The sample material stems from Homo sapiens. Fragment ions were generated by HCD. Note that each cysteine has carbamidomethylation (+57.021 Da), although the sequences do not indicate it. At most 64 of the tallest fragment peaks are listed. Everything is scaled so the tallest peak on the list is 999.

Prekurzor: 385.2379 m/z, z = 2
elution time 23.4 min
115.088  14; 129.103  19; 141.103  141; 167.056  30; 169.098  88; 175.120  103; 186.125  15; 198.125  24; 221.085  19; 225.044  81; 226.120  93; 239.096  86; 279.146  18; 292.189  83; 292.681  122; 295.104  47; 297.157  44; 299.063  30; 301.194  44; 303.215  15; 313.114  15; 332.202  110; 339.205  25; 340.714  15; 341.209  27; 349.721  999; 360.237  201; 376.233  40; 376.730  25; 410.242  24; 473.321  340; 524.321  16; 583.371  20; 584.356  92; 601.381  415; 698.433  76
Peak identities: 175.120 y1+, 303.215 y2+, 360.237 y3+, 473.321 y4+, 601.381 y5+, 301.194 y5++, 698.433 y6+, 349.721 y6++, 169.098 b2+, 297.157 b3+, 410.242 b4+, 584.356 y5-NH3+, 292.681 y5-NH3++, 341.209 y6-NH3++, 279.146 b3-H2O+, 141.103 a2+, 376.233 prec-H2O++, 376.730 prec-NH3++, 186.125 int(GK), 198.125 int(PQ-CO), 226.120 int(PQ), 339.205 int(PQL), 524.321 int(PQLGK)
Likeliest peptide: APQLGKR (almost certain)
Elemental formula: C33H60N12O9; Calculated monoisotopic mass: 768.4606 Da; Precursor mass error: +0.8 ppm; Explained intensity: 84%; Species: Homo sapiens; Precursor neutral mass: 768.461 Da; Residues the ladder does not order: none